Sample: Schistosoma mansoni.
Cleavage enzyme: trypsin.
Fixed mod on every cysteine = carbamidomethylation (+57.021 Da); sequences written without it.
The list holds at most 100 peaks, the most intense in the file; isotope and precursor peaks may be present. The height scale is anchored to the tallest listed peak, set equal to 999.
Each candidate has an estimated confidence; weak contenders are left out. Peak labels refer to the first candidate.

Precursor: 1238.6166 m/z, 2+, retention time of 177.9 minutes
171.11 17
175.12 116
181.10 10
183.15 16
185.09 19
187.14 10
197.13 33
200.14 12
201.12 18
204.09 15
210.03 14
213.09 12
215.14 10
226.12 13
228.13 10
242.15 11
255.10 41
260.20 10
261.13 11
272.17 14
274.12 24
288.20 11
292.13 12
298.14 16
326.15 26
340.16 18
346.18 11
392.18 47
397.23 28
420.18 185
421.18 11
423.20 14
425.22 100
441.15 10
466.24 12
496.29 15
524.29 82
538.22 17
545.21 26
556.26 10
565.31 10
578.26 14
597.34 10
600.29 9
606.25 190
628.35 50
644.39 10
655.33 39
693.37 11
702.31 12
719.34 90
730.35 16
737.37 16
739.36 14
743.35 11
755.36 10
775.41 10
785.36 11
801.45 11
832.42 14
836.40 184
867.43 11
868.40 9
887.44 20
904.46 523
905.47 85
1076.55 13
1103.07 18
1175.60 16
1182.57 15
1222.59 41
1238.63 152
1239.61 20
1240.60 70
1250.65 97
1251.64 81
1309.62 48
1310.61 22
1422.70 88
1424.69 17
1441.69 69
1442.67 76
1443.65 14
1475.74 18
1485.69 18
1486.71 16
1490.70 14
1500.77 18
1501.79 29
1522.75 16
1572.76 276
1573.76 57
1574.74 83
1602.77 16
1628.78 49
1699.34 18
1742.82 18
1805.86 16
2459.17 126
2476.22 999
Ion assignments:
* 175.12 = y1
* 466.24 = y3
* 565.31 = y4
* 693.37 = y5
* 904.46 = y7
* 1175.60 = y9
* 420.18 = b3
* 606.25 = b4
* 719.34 = b5
* 832.42 = b6
* 1572.76 = b13
* 887.44 = y7-NH3
* 1441.69 = y12-NH3
* 255.10 = b2-H2O
* 392.18 = a3
* 578.26 = a4
* 2476.22 = p
* 340.16 = int(PNQ)
* 730.35 = int(PNQVYQ)
* 421.18 = b3 isotope
* 905.47 = y7 isotope
* 1573.76 = b13 isotope
ID: (+42.01)-TEFWIISVPGERDPNQVYQR
Match probability: 0.90
PTMs: acetylation on the N-terminus
Formula: C112H166N30O34
Precursor error: +0.2 ppm
Protein match: V-type proton ATPase subunit C (A0A3Q0KVA0)
Order not fixed by the main ion series: T1-F3, S7-E11, R12-D13, P14-N15, Y18-Q19